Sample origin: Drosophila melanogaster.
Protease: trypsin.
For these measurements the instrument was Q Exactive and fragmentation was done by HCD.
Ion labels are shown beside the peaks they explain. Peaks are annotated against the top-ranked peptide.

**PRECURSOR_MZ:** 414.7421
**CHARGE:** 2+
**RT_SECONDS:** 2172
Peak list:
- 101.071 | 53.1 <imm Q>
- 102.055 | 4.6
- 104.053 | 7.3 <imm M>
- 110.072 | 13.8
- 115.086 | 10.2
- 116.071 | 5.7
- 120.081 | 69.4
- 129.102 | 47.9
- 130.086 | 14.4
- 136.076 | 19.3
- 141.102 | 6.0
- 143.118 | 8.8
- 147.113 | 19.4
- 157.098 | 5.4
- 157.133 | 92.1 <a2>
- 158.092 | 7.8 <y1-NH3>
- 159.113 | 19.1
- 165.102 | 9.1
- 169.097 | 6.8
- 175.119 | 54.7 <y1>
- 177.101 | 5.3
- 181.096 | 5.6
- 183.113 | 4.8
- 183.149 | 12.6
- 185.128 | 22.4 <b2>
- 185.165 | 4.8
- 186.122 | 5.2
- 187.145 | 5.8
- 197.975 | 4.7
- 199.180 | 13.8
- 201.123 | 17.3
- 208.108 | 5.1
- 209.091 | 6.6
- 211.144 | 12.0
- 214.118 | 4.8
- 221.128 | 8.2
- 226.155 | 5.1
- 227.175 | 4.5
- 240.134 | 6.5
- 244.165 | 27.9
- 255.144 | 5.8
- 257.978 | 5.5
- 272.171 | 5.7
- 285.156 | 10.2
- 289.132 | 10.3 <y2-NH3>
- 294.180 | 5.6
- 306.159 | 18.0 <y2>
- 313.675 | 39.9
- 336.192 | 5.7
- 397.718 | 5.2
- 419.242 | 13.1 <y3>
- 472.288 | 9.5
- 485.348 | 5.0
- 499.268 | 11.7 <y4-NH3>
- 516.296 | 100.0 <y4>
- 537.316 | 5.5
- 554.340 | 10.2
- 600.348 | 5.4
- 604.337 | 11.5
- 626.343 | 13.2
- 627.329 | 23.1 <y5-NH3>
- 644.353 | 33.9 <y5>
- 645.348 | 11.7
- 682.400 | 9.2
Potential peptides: {"AIQPLMR": "99%"}
Matched intensity: 43% | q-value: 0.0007 | Source protein: Cullin-associated NEDD8-dissociated protein 1 (Cand1, Q9VKY2) | Order not fixed by the main ion series: A1-I2